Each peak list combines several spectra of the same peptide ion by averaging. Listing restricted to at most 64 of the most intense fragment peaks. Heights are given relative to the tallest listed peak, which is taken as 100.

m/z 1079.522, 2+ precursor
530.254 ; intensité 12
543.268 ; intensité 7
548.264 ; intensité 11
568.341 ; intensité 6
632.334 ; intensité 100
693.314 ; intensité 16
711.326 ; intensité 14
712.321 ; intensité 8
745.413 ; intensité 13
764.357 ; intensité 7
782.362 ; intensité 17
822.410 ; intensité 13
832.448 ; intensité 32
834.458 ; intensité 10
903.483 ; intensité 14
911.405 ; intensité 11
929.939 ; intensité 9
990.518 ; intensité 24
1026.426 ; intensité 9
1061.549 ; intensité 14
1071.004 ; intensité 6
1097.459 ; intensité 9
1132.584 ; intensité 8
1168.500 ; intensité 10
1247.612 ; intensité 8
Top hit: EAVFTYAEDAASASLPLM[Oxidation]QK
Reliability: 99%
Chemical formula: C95H148N22O33S
Matched intensity: 92%
Backbone bonds with an ion: 12 of 19
Protein: Phenylalanine/tyrosine ammonia-lyase (PAL1, Q8VXG7)
Protein's organism: Zea mays
Stretches of unproven order: E1-V3, F4-T5, P16-K20
Peak identities:
y5 632.334
y7 832.448
y9 990.518
b7 782.362
b6-H2O 693.314
y10 1061.549
y8 903.483
b6 711.326
y6 745.413
b5-H2O 530.254
b8 911.405
b5 548.264
b11 1168.500
b9 1026.426
y17++ 929.939
b10 1097.459
y11 1132.584
b6 iso1 712.321
y12 1247.612
b7-H2O 764.357
y5-CH4SO 568.341
parent-NH3++ 1071.004

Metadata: Derived from Zea mays. Fragment ions were generated by CID.